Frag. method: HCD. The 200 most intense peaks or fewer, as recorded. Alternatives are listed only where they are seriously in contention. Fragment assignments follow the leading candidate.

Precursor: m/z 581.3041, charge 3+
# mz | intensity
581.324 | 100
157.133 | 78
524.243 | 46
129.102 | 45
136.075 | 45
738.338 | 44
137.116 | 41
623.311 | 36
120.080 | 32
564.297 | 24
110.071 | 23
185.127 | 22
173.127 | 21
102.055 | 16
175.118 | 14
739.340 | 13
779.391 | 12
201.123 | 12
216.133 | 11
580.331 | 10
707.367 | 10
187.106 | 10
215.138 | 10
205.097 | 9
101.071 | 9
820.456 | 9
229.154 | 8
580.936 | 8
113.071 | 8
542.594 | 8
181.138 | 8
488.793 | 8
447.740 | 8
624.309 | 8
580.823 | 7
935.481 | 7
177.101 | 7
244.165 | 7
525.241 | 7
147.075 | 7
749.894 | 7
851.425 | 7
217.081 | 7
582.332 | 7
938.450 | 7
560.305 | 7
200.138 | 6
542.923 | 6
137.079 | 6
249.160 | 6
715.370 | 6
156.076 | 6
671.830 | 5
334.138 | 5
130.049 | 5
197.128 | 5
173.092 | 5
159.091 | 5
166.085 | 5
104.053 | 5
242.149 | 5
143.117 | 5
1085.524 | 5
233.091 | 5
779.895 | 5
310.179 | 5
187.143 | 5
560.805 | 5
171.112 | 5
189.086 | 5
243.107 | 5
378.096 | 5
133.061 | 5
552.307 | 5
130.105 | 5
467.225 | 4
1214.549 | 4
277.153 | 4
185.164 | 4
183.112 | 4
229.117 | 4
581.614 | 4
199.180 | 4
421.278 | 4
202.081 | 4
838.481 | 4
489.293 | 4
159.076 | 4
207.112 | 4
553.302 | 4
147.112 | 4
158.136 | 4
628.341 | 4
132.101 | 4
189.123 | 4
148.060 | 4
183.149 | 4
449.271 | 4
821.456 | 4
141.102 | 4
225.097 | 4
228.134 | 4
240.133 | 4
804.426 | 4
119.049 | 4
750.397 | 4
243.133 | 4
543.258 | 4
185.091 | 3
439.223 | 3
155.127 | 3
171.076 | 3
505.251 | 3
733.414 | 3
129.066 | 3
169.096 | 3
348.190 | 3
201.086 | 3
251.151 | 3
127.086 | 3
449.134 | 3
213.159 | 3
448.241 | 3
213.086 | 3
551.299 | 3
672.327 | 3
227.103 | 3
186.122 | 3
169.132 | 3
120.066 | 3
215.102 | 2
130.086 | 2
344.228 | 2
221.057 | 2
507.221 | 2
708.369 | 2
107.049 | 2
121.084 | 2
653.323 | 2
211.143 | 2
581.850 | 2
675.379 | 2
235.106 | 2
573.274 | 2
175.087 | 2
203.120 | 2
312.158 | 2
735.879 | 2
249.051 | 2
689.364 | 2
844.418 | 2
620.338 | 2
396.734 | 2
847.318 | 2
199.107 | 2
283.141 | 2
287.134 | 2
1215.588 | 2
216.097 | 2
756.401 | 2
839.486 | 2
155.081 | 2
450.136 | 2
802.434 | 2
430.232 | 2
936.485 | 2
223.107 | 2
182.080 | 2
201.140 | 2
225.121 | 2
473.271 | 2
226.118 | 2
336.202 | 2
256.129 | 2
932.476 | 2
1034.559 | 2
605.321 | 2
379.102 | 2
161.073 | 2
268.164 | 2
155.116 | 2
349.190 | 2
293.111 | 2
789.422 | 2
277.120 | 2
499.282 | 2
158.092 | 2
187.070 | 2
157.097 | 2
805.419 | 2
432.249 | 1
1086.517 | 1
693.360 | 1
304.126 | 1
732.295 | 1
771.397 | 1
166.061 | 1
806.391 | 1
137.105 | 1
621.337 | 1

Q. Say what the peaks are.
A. 175.118: y1+ +R, 467.225: y3+ +YE, 524.243: y4+ +G, 623.311: y5+ +V, 312.158: y5++, 738.338: y6+ +D, 851.425: y7+ +I, 938.450: y8+ +S, 1085.524: y9+ +F, 1214.549: y10+ +E, 671.830: y11++ +K, 735.879: y12++ +K, 779.391: y13++ +S, 185.127: b2+ +AI, 560.305: b10++, 158.092: y1-NH3+, 287.134: y2-NH3+, 507.221: y4-NH3+, 551.299: b10-H2O++, 157.133: a2+, 244.165: a3+, 344.228: internal-SKK, 348.190: internal-FSI, 473.271: internal-SKKE, 102.055: imm(E), 120.080: imm(F), 136.075: imm(Y), 121.084: imm(F) iso1, 137.079: imm(Y) iso1, 158.136: a2+ iso1, 525.241: y4+ iso1, 560.805: b10++ iso1, 624.309: y5+ iso1, 672.327: y11++ iso1, 739.340: y6+ iso1, 779.895: y13++ iso1

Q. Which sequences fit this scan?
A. AISKKEFSIDVGYER 90%

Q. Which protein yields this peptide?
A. Actin-related protein 3 (ACTR3, P61158), residues 261 to 275.